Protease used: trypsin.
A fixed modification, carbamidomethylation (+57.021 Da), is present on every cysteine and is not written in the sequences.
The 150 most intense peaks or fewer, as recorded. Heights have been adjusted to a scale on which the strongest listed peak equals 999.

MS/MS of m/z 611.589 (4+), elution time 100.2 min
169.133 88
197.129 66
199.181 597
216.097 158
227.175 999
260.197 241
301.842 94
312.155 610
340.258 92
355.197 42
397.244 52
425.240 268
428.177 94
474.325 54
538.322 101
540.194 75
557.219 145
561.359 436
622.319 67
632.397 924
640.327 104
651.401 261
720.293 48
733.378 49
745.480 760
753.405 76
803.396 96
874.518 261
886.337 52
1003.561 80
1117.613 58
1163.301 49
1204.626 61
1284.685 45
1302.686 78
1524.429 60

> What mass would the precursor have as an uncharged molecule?
Neutral mass: 2442.327 Da; formula: (m/z − 1.00728) × 4.

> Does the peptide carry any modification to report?
No, none.

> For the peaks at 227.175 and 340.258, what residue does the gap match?
Observed 113.083, residue mass 113.084, matched to leucine or isoleucine (L/I).

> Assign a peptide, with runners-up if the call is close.
1) ILIPVDLSQYPSNEELASTLLK: confident

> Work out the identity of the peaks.
169.133 is int(PV-CO), 197.129 is int(PV), 199.181 is a2+, 216.097 is int(SQ), 227.175 is b2+, 260.197 is y2+, 312.155 is int(PVD), 340.258 is b3+, 425.240 is int(IPVD), 428.177 is int(PSNE), 474.325 is y4+, 557.219 is int(PSNEE), 561.359 is y5+, 632.397 is y6+, 640.327 is int(PVDLSQ), 651.401 is b6+, 745.480 is y7+, 874.518 is y8+, 1003.561 is y9+, 1117.613 is y10+, 1204.626 is y11+, 1284.685 is y12-NH3+

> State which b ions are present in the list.
b2, b3 and b6.

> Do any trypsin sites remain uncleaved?
No, none.